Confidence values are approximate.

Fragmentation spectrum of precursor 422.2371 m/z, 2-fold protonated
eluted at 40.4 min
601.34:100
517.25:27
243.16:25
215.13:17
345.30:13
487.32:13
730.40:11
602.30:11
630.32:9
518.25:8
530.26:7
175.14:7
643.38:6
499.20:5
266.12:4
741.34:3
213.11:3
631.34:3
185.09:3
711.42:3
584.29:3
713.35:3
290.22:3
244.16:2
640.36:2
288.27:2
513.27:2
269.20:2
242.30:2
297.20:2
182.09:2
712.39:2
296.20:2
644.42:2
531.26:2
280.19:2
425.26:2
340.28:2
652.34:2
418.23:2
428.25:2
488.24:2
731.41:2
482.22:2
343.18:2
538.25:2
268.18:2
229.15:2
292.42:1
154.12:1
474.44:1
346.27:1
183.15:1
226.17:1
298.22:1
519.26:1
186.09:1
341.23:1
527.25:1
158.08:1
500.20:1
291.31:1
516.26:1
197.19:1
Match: IENAAGLR (confidence 99%)
Molecular formula: C35H62N12O12
Monoisotopic mass: 842.4610 Da
Matched intensity: 61%
Cleavages seen: 6 of 7
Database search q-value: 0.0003
Taxon: Bdellovibrio bacteriovorus
Measured neutral mass: 842.460 Da
Order not fixed by the main ion series: none
Fragment ions: 175.14: y1; 215.13: a2; 243.16: b2; 288.27: y2; 345.30: y3; 487.32: y5; 488.24: y5+i; 499.20: b5; 500.20: b5+i; 584.29: y6-NH3; 601.34: y6; 602.30: y6+i; 713.35: y7-NH3; 730.40: y7; 731.41: y7+i

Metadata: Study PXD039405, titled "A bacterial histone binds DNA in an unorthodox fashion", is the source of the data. Sample conditions: organism: Bdellovibrio bacteriovorus; material: cells; extract: sucrose gradient top fraction (soluble cytosolic proteins); method: LTQ Orbitrap Velos, CID, 120 min stepped gradient. The peptides come from proteins digested with trypsin. Fragmentation by CID. Fragments were measured at unit resolution, so match them within 0.5 m/z.